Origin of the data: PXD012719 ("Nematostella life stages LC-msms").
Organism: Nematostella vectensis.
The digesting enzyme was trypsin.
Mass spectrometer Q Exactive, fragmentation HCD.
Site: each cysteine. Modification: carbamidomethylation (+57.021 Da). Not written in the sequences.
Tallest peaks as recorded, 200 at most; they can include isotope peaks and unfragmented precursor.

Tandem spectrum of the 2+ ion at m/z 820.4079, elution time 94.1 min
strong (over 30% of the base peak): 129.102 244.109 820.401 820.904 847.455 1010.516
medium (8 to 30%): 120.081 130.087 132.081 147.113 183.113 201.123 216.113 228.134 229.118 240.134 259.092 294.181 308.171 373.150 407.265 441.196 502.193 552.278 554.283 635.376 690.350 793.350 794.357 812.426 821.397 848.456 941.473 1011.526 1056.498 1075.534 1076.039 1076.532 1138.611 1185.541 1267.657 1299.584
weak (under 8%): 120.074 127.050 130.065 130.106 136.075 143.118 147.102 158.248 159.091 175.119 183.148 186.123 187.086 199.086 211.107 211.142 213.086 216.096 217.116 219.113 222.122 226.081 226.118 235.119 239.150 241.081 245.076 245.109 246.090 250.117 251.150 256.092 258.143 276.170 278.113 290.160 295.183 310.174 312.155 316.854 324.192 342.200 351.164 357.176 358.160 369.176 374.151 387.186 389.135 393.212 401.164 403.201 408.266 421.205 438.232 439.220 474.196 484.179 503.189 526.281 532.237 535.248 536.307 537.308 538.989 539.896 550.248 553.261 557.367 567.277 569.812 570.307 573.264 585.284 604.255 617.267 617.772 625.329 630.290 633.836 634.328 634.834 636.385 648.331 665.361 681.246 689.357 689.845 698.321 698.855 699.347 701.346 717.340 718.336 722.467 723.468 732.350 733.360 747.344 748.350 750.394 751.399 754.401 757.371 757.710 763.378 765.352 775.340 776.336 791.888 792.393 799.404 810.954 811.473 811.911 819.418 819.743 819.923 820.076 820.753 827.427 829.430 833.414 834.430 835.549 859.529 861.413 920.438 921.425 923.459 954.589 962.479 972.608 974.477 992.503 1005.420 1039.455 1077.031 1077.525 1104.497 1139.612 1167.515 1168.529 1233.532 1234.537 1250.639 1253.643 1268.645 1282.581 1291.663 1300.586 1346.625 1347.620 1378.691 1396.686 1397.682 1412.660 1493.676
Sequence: GWEEKYPDVELFK
Assignment confidence: 0.99
Formula: C78H110N16O23
Share of listed intensity explained: 71%
Cleavages seen: 12 of 12
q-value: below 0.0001
Source protein: 3-hydroxyacyl-CoA dehydrogenase (NEMVEDRAFT_v1g200530, A7RQC1)
Location: 292-304
Peaks accounted for: y1 147.113; y2 294.181; y3 407.265; y4 536.307; y5 635.376; y6 750.394; y7 847.455; y8 1010.516; y9 1138.611; y9++ 569.812; y10 1267.657; y10++ 634.328; y11 1396.686; y11++ 698.855; y12++ 791.888; b2 244.109; b3 373.150; b4 502.193; b5 630.290; b6 793.350; b8 1005.420; b9 1104.497; b10 1233.532; b10++ 617.267; b11 1346.625; b12++ 747.344; y1-H2O 129.102; y1-NH3 130.087; y2-H2O 276.170; y8-H2O 992.503; y10-NH3 1250.639; y10-H2O++ 625.329; y11-H2O 1378.691; y11-H2O++ 689.845; b4-H2O 484.179; b6-H2O 775.340; a2 216.113; a4 474.196; a6 765.352; p++ 820.401; internal VE-CO 201.123; internal VE-H2O 211.107; internal PD 213.086; internal VE 229.118; internal EK-H2O 240.134; internal EE-H2O 241.081; internal EK 258.143; internal EE 259.092; internal PDV 312.155; internal VEL-H2O 324.192; internal VEL 342.200; internal EEK-H2O 369.176; internal EEK 387.186; internal EKY 421.205; internal PDVE 441.196; internal EEKY 550.248; internal PDVEL 554.283; internal WEEK 573.264; internal PDVELF 701.346; imm F 120.081; imm Y 136.075; imm W 159.091; y1-H2O isotope 130.106; a2 isotope 217.116; b2 isotope 245.109; y2 isotope 295.183; b3 isotope 374.151; y3 isotope 408.266; y4 isotope 537.308; b10++ isotope 617.772; y10++ isotope 634.834; y5 isotope 636.385; y11-H2O++ isotope 690.350; b6-H2O isotope 776.336; y12++ isotope 792.393; b6 isotope 794.357; p++ isotope 820.904; y7 isotope 848.456; y8 isotope 1011.526; y9 isotope 1139.612; b10 isotope 1234.537; b11 isotope 1347.620; y11 isotope 1397.682